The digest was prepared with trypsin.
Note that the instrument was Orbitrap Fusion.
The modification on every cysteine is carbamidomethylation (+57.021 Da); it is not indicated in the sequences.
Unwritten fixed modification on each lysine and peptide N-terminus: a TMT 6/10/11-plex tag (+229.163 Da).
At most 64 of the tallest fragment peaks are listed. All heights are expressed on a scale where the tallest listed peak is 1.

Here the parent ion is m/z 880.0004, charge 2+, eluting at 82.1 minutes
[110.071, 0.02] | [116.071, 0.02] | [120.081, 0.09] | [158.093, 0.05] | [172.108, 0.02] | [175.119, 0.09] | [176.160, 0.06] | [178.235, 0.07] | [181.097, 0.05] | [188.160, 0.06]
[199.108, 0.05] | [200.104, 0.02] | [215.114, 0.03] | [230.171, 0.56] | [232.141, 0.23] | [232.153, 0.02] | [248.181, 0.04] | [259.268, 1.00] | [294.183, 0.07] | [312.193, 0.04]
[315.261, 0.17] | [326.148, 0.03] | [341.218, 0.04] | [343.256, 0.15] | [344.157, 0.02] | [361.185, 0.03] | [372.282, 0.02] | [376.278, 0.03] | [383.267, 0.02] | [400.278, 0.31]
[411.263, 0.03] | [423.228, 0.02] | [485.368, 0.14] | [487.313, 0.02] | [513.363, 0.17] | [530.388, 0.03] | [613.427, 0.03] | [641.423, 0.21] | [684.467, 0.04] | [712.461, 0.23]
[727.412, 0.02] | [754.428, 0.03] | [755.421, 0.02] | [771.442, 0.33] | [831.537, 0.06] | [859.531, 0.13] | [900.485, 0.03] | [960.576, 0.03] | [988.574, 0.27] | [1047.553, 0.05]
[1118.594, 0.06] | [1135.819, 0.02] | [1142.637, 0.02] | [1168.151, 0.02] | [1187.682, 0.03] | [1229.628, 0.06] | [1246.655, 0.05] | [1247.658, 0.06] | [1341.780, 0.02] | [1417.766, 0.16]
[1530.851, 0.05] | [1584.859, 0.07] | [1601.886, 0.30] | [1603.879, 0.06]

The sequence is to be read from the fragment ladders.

The neutral mass is 1757.986 Da for the 2+ precursor at m/z 880.0004.

Reading from the C-terminal end, the y series starts at water plus a proton (19.018):
y1 175.119: +156.101 = R
y2 232.141: +57.022 = G
y3 361.185: +129.044 = E
y ion 771.442: +410.257 = an unassigned stretch
y ion 900.485: +129.043 = E
y ion 1047.553: +147.068 = F
y ion 1118.594: +71.041 = A
y ion 1246.655: +128.061 = Q
Final y -> MH+: 512.34 = an unassigned stretch

The b series goes from the N-terminus, and its starting value is a proton (1.007):
b1 343.256: +342.249 = L/I with the terminal +229.16
b2 400.278: +57.022 = G
b3 513.363: +113.085 = L/I
b4 641.423: +128.060 = Q
b5 712.461: +71.038 = A
b6 859.531: +147.070 = F
b7 988.574: +129.043 = E

From these steps alone: LGLQAFE<gap 410.257>EGR. Each L may be isoleucine.

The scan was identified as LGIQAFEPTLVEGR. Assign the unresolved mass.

- PTLV: calculated 410.253, observed 410.257
Whole peptide: calculated 1757.988 Da, measured 1757.986.

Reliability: 99%
Annotation: 120.081 (F immonium), 158.093 (y1-NH3), 172.108 (int QA-CO), 175.119 (y1), 181.097 (int PT-H2O), 199.108 (int PT), 200.104 (int QA), 215.114 (y2-NH3), 230.171 (whole tag), 232.141 (y2), 294.183 (int PTL-H2O), 312.193 (int PTL), 315.261 (a1), 343.256 (b1), 344.157 (y3-NH3), 361.185 (y3), 372.282 (a2), 400.278 (b2), 411.263 (int PTLV), 485.368 (a3), 513.363 (b3), 613.427 (a4), 641.423 (b4), 684.467 (a5), 712.461 (b5), 771.442 (y7), 831.537 (a6), 859.531 (b6), 900.485 (y8), 960.576 (a7), 988.574 (b7), 1047.553 (y9), 1118.594 (y10), 1229.628 (y11-NH3), 1246.655 (y11), 1247.658 (y11 iso1)